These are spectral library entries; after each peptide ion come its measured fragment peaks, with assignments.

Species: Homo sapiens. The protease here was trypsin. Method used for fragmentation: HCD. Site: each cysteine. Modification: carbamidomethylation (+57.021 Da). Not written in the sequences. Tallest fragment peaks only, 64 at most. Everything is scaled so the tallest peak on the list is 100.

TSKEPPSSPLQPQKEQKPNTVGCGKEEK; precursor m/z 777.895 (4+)
1352.589 ... 12
1319.545 ... 13
1283.668 ... 9 = y23^2+
1255.549 ... 9
1235.639 ... 11
1218.575 ... 55 = y11
1148.104 ... 8 = y20^2+
1141.535 ... 11
1121.527 ... 10 = y10
1034.520 ... 15 = y18-NH3^2+
1024.534 ... 8 = b10
1012.488 ... 11
978.990 ... 68 = y17^2+
970.484 ... 8 = y17-NH3^2+
906.440 ... 12 = y8
888.450 ... 61 = y24^3+
883.454 ... 11
882.789 ... 16
866.444 ... 12 = y15^2+
856.103 ... 24 = y23^3+
840.085 ... 8
814.394 ... 23 = b8
807.364 ... 25 = y7
796.387 ... 9 = b8-H2O
769.380 ... 11
768.311 ... 36
745.831 ... 16
745.319 ... 22
739.413 ... 12 = internal PQKEQK
736.316 ... 38
723.389 ... 24
708.792 ... 40
707.374 ... 15
704.772 ... 8
690.011 ... 11
676.795 ... 37
673.843 ... 11 = y12^2+
667.095 ... 8
666.841 ... 19
653.002 ... 15 = y17^3+
609.797 ... 10 = y11^2+
594.291 ... 9
579.315 ... 10 = internal PPSSPL
446.223 ... 82 = b4
428.212 ... 35 = b4-H2O
418.230 ... 14 = a4
369.176 ... 17 = internal PPSS
339.203 ... 14 = internal PLQ
317.181 ... 19 = b3
302.154 ... 12
276.156 ... 11 = y2
258.145 ... 15 = y2-H2O
254.114 ... 8
240.134 ... 18
235.144 ... 10
235.118 ... 54
226.118 ... 11 = internal QP
216.134 ... 16 = internal SK
195.113 ... 10 = internal PP
186.124 ... 9 = internal GK
185.092 ... 9 = internal PS
147.113 ... 17 = y1
136.076 ... 11
129.102 ... 100 = y1-H2O
How sure: secure

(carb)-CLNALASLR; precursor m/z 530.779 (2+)
962.607 ... 8
914.527 ... 6
912.523 ... 15
868.486 ... 8
857.518 ... 99 = y8
840.492 ... 18 = y8-NH3
792.509 ... 12
744.433 ... 100 = y7
729.444 ... 19
728.440 ... 9
727.406 ... 14 = y7-NH3
658.482 ... 9
638.405 ... 10
630.391 ... 53 = y6
626.399 ... 16
622.391 ... 14
621.343 ... 6
618.335 ... 7
616.360 ... 27
615.359 ... 14
599.409 ... 10
559.348 ... 51 = y5
551.357 ... 7
524.665 ... 10
524.331 ... 17
523.997 ... 10
521.769 ... 7
517.303 ... 8
513.454 ... 15
503.293 ... 14
502.315 ... 6
502.206 ... 26 = b4
495.980 ... 8
485.180 ... 6 = b4-NH3
459.349 ... 7
446.271 ... 63 = y4
439.278 ... 7
432.274 ... 20
431.170 ... 12 = b3
417.301 ... 14
388.163 ... 9
375.233 ... 22 = y3
372.270 ... 26
360.226 ... 7
341.217 ... 12
333.243 ... 10
331.159 ... 8
325.275 ... 12
317.126 ... 18 = b2
313.149 ... 6
299.170 ... 10 = internal LNA
288.202 ... 6 = y2
276.220 ... 9
274.121 ... 8
272.105 ... 8
256.128 ... 6
246.127 ... 21
238.117 ... 10
228.134 ... 10 = internal LN
226.118 ... 23
211.143 ... 8
204.043 ... 99 = b1
200.065 ... 6
183.149 ... 8
How sure: secure

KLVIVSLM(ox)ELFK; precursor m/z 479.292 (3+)
883.461 ... 35 = y7
819.456 ... 34 = y7-CH4SO
796.419 ... 16 = y6
753.518 ... 15 = b7
732.420 ... 16
686.447 ... 5
683.340 ... 70 = y5
640.440 ... 30 = b6
622.424 ... 15 = b6-H2O
619.344 ... 37 = y5-CH4SO
587.387 ... 11
553.404 ... 33 = b5
536.307 ... 37 = y4
525.409 ... 12 = a5
518.295 ... 15 = y4-H2O
496.833 ... 5
477.196 ... 11
454.338 ... 98 = b4
440.320 ... 6
437.313 ... 5 = b4-NH3
436.328 ... 5 = b4-H2O
426.344 ... 27 = a4
419.236 ... 13
410.277 ... 9
407.264 ... 29 = y3
390.168 ... 31 = internal LM(ox)E
355.270 ... 9
342.173 ... 5 = y5^2+
341.254 ... 28 = b3
326.171 ... 11
323.243 ... 19 = b3-H2O
310.174 ... 11 = y5-CH4SO^2+
294.181 ... 57 = y2
277.085 ... 32 = internal M(ox)E
276.171 ... 5 = y2-H2O
243.134 ... 14 = internal EL
242.186 ... 12 = b2
233.165 ... 5
213.160 ... 23 = internal LV
213.087 ... 12
201.123 ... 17 = internal SL
200.139 ... 5
197.165 ... 29
197.129 ... 6
185.164 ... 29 = internal LV-CO
183.149 ... 23
175.119 ... 26
173.128 ... 48 = internal SL-CO
171.113 ... 6
159.112 ... 10
159.091 ... 10
155.107 ... 18
147.113 ... 57 = y1
136.076 ... 27
133.085 ... 5
130.086 ... 36 = y1-NH3
130.065 ... 19
129.102 ... 92 = y1-H2O
123.081 ... 18
120.081 ... 100 = immonium F
115.075 ... 19
110.071 ... 16
102.055 ... 21 = immonium E
101.108 ... 9 = a1
How sure: secure